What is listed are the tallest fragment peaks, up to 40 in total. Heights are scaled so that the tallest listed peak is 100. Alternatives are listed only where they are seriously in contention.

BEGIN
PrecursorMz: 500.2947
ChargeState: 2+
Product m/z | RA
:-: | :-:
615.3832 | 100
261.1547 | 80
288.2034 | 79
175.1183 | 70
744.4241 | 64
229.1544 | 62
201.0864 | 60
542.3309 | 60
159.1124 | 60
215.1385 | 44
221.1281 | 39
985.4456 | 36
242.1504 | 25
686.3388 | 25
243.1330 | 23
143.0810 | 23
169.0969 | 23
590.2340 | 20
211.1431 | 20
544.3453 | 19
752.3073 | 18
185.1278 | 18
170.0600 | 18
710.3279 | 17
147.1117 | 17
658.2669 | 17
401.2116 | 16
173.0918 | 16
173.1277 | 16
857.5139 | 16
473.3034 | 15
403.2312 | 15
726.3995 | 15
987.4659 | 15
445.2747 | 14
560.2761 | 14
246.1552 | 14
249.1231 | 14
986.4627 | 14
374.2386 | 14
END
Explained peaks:
| m/z | ion |
|---|---|
| 147.11 | y1 |
| 261.15 | y2 |
| 374.24 | y3 |
| 473.30 | y4 |
| 544.35 | y5 |
| 615.38 | y6 |
| 744.42 | y7 |
| 857.51 | y8 |
| 143.08 | b2 |
| 242.15 | internal AAV |
Ranked matches:
* AALEAAVLNK: almost certain
Mods: none | Error: -1.2 ppm | Protein match: Constitutive coactivator of PPAR-gamma-like protein 1 (FAM120A, Q9NZB2) | Location: 1107-1116 | Protein's organism: Homo sapiens | Measured neutral mass: 998.575 Da | Cleavage: one end was not made by the enzyme | Residues whose order the peaks leave open: none

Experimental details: The sample analysed here came from Homo sapiens. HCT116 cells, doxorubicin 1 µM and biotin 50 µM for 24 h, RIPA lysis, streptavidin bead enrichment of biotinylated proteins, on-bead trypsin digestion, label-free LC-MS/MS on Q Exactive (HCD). Experimental condition: strain: HCT116; material: cells; treatment: doxorubicin and biotin; dose: doxorubicin 1 µM; biotin 50 µM; time: 24 h; medium: McCoy's 5A with dialyzed FBS; extract: streptavidin enrichment of biotinylated proteins. Cleavage enzyme: trypsin. MS/MS acquired on Q Exactive. Multiply charged fragments may be listed at their singly charged m/z, since the data were charge-deconvoluted.